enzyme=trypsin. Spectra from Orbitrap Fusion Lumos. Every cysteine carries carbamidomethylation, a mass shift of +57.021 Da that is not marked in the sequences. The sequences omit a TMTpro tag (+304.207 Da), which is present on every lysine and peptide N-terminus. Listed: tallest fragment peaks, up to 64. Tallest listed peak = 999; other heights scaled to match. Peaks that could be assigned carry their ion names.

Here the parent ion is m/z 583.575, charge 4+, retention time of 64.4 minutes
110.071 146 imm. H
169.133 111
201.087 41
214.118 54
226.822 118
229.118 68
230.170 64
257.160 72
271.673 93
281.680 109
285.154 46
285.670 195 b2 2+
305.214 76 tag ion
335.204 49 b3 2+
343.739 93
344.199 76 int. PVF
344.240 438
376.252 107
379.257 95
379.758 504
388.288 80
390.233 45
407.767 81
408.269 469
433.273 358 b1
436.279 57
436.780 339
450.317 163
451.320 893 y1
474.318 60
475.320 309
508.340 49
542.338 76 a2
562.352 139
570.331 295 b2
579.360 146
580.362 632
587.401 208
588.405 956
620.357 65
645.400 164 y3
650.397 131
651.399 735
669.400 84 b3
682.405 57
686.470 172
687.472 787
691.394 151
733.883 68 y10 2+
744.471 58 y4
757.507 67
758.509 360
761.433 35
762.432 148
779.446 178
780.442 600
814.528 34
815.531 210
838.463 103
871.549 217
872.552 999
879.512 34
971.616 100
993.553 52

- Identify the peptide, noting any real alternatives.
  QHVPVFVTDEMVGHK
Confidence in the match: 0.99
Not ruled out: -
Likely co-fragmented peptide: DTVAFMPSSGK [z=3] - 508.340 y2 | 620.357 b3 | 682.405 y4 | 691.394 b4 | 838.463 b5